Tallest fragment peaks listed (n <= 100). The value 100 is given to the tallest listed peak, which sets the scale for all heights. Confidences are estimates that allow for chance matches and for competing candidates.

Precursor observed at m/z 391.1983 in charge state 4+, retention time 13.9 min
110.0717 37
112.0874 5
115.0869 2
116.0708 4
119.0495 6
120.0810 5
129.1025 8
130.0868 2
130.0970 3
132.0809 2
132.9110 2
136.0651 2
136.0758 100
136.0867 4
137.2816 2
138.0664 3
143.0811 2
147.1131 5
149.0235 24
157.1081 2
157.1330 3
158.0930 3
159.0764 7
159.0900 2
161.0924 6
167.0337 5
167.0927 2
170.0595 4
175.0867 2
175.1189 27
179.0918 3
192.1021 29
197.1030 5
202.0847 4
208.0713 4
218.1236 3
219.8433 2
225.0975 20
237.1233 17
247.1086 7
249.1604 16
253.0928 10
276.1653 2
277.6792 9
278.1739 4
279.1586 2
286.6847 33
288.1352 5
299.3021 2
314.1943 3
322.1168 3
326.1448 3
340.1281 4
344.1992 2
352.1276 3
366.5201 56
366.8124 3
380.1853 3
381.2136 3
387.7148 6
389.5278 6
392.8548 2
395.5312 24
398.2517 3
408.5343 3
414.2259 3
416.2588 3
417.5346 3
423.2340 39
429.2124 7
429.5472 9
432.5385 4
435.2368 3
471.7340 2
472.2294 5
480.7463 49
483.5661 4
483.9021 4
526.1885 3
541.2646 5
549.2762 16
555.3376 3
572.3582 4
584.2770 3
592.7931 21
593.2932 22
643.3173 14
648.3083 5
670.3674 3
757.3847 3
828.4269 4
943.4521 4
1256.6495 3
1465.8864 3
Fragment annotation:
110.0717 → H immonium
112.0874 → R-NH3 immonium
136.0758 → Y immonium
157.1081 → y1-H2O
158.0930 → y1-NH3
159.0764 → internal AS
175.1189 → y1
197.1030 → internal SH-CO
225.0975 → internal SH
249.1604 → a2
253.0928 → internal HD
278.1739 → y4-NH3^2+
286.6847 → y4^2+
314.1943 → y2-NH3
322.1168 → internal SHD-H2O
326.1448 → internal TSH
340.1281 → internal SHD
344.1992 → y5^2+
366.5201 → y9^3+
387.7148 → y6^2+
395.5312 → y10^3+
398.2517 → internal QIR
414.2259 → y7-H2O^2+
423.2340 → y7^2+
429.2124 → y11^3+
429.5472 → y11^3+ 13C
472.2294 → y8-NH3^2+
480.7463 → y8^2+
483.5661 → y12^3+
483.9021 → y12^3+ 13C
549.2762 → y9^2+
555.3376 → y4-NH3
572.3582 → y4
584.2770 → b5-H2O
592.7931 → y10^2+
593.2932 → y10^2+ 13C
643.3173 → y11^2+
670.3674 → y5-NH3
828.4269 → y7-NH3
943.4521 → y8-NH3
Call: IYTSHDASDQIRR
Est. probability: 99%
Modifications: none; Elemental formula: C65H104N22O23; Theoretical neutral mass: 1560.7645 Da; Precursor error: -0.2 ppm; Intensity explained: 70%; Backbone bonds with an ion: 10 of 12; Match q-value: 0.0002; Observed mass: 1560.764 Da

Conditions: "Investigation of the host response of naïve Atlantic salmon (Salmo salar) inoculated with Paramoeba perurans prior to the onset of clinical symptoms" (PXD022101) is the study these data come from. Sample from Salmo salar. Conditions of this sample: material: blood serum. Protein digestion was performed with trypsin. Note that the data were acquired on Q Exactive with HCD fragmentation.